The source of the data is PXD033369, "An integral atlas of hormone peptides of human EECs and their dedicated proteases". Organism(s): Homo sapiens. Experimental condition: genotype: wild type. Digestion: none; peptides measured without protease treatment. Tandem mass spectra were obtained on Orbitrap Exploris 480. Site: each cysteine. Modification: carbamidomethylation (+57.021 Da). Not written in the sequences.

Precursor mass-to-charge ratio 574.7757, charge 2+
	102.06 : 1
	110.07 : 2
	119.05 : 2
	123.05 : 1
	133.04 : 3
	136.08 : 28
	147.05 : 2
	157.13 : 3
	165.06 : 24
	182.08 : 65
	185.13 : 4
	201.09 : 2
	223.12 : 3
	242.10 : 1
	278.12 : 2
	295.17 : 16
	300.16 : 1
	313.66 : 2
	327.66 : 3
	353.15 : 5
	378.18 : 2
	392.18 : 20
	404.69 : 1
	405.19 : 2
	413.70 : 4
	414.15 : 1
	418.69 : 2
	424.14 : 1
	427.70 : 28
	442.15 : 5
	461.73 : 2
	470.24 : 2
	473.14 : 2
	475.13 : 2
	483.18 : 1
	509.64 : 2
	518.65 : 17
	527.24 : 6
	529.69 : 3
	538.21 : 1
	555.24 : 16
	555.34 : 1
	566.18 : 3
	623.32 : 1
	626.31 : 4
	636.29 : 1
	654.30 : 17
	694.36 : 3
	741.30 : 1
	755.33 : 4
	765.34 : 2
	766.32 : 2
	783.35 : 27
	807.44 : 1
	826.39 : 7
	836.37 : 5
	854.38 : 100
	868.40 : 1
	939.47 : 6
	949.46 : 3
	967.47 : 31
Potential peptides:
#1 CGSHLVEALY [99%]
Formula: C50H77N13O16S; Precursor error: +3.2 ppm; Cleavages seen: 6 of 9; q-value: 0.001; Residues the ladder does not order: C1-H4
Ion assignments: 102.06 -> imm(E); 110.07 -> imm(H); 133.04 -> a1; 136.08 -> imm(Y); 157.13 -> int. AL-28; 182.08 -> y1; 185.13 -> int. AL; 201.09 -> int. EA; 278.12 -> b5^2+; 295.17 -> y2; 300.16 -> int. VEA; 327.66 -> b6^2+; 392.18 -> b7^2+; 418.69 -> b8-18^2+; 424.14 -> b4-18; 427.70 -> b8^2+; 442.15 -> b4; 527.24 -> a5; 555.24 -> b5; 626.31 -> a6; 636.29 -> b6-18; 654.30 -> b6; 765.34 -> b7-18; 783.35 -> b7; 826.39 -> a8; 836.37 -> b8-18; 854.38 -> b8; 939.47 -> a9; 949.46 -> b9-18; 967.47 -> b9